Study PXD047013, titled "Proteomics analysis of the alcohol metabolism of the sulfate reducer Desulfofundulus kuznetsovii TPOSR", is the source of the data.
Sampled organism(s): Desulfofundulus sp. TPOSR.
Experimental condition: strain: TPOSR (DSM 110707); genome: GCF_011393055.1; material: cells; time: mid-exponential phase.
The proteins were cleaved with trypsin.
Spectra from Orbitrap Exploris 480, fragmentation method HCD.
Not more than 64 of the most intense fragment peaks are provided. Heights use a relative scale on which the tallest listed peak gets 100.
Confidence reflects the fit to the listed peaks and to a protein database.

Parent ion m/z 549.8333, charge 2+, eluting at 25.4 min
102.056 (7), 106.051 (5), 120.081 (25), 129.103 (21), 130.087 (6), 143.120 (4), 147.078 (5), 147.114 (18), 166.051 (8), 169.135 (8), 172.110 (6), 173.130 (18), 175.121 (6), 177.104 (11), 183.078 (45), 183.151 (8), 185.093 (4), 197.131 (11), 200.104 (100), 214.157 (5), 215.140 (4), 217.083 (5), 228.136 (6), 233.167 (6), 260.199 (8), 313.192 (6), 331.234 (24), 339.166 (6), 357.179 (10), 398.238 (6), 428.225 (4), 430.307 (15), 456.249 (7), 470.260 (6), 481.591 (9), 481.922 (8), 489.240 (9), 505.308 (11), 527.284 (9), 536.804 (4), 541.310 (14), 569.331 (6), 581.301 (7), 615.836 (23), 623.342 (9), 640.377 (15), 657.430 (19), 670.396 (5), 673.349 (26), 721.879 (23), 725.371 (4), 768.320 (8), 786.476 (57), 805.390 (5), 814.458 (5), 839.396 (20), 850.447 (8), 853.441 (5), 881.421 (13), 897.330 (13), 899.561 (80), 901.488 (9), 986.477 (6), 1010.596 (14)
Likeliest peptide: AQIENIVAIK
Est. probability: 0.90
Alternative assignments: AQIENIVALK (prob. 0.10)
These differ only by I and L, which have the same mass.
Molecular formula: C49H87N13O15; Theoretical neutral mass: 1097.6445 Da; Explained intensity: 55%; Neutral mass: 1097.652 Da; Order not fixed by the main ion series: A1-Q2, N5-I6
Assignments, taking the likeliest candidate: 200.104: b2; 899.561: y8; 786.476: y7; 183.078: b2-NH3; 331.234: y3; 129.103: y1-H2O; 657.430: y6; 147.114: y1; 430.307: y4; 541.310: prec-NH3++; 1010.596: y9-NH3; 505.308: y9-H2O++; 357.179: int IEN; 260.199: y2; 102.056: E immonium; 456.249: int ENIV; 130.087: y1-NH3; 172.110: a2; 313.192: b3; 339.166: int IEN-H2O; 228.136: int NI